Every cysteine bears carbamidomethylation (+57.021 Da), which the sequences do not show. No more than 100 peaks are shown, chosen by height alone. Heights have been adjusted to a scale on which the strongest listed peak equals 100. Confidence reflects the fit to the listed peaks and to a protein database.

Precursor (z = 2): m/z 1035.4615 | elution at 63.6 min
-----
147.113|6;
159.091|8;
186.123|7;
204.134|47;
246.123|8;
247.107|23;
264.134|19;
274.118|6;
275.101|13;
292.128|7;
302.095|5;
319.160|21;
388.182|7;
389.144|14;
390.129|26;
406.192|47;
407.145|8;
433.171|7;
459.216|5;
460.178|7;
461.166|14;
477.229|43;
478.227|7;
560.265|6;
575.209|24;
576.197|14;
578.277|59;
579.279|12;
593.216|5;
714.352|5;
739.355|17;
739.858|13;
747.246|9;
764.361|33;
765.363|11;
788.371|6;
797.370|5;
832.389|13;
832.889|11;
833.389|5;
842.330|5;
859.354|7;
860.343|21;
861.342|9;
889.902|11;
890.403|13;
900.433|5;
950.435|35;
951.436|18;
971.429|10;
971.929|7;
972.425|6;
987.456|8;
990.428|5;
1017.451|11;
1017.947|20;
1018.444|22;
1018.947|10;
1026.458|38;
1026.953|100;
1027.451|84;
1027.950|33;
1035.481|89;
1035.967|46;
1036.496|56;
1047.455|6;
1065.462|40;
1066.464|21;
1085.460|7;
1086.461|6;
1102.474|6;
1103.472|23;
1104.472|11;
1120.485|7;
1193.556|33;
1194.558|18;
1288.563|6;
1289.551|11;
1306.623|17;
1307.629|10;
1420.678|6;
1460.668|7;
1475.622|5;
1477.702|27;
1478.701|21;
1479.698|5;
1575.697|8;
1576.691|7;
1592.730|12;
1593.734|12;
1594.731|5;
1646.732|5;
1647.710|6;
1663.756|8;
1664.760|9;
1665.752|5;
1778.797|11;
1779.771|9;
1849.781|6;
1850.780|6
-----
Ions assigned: y1 = 147.113 | imm W = 159.091 | y2-H2O = 186.123 | y2 = 204.134 | a2 = 264.134 | b2-H2O = 274.118 | b2-NH3 = 275.101 | b2 = 292.128 | int(DAD) = 302.095 | y3 = 319.160 | y4-H2O = 388.182 | b3-H2O = 389.144 | b3-NH3 = 390.129 | y4 = 406.192 | y5-H2O = 459.216 | b4-H2O = 460.178 | b4-NH3 = 461.166 | y5 = 477.229 | y6-H2O = 560.265 | b5-H2O = 575.209 | b5-NH3 = 576.197 | y6 = 578.277 | y6 iso1 = 579.279 | b5 = 593.216 | y13(2+) = 739.355 | y13(2+) iso1 = 739.858 | y7 = 764.361 | y7 iso1 = 765.363 | y15(2+) = 832.389 | y15(2+) iso1 = 832.889 | y15(2+) iso2 = 833.389 | b8-H2O = 859.354 | b8-NH3 = 860.343 | b8-NH3 iso1 = 861.342 | y16(2+) = 889.902 | y16(2+) iso1 = 890.403 | y8 = 950.435 | y8 iso1 = 951.436 | y17(2+) = 971.429 | y17(2+) iso1 = 971.929 | y17(2+) iso2 = 972.425 | b9-H2O = 987.456 | precursor-H2O(2+) = 1026.458 | precursor-NH3(2+) = 1026.953 | precursor-NH3(2+) iso1 = 1027.451 | precursor-NH3(2+) iso2 = 1027.950 | y9-H2O = 1047.455 | y9 = 1065.462 | y9 iso1 = 1066.464 | b10-H2O = 1102.474 | b10-NH3 = 1103.472 | b10-NH3 iso1 = 1104.472 | b10 = 1120.485 | y10 = 1193.556 | y10 iso1 = 1194.558 | b11-H2O = 1288.563 | b11-NH3 = 1289.551 | y12 = 1420.678 | y13-NH3 = 1460.668 | b12-NH3 = 1475.622 | y13 = 1477.702 | y13 iso1 = 1478.701 | y13 iso2 = 1479.698 | b13-H2O = 1575.697 | b13-H2O iso1 = 1576.691 | y14 = 1592.730 | y14 iso1 = 1593.734 | y14 iso2 = 1594.731 | b14-H2O = 1646.732 | b14-NH3 = 1647.710 | y15 = 1663.756 | y15 iso1 = 1664.760 | y15 iso2 = 1665.752 | y16 = 1778.797 | b16-NH3 = 1849.781 | b16-NH3 iso1 = 1850.780
Call: QYDADGNLKDWWTASDGK [high, 99%]
PTMs: none
Chemical formula: C91H128N24O32
Precursor mass error: -2.0 ppm
Share of listed intensity explained: 76%
Bonds covered: 16 of 17
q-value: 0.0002
Measured neutral mass: 2068.908 Da
Residues whose order the peaks leave open: N7-L8

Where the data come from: Organism(s): Segatella baroniae B14. The sample: strain: B14; material: cells; medium: M2-B. enzyme=trypsin. Fragmentation by HCD; spectra measured on Q Exactive HF.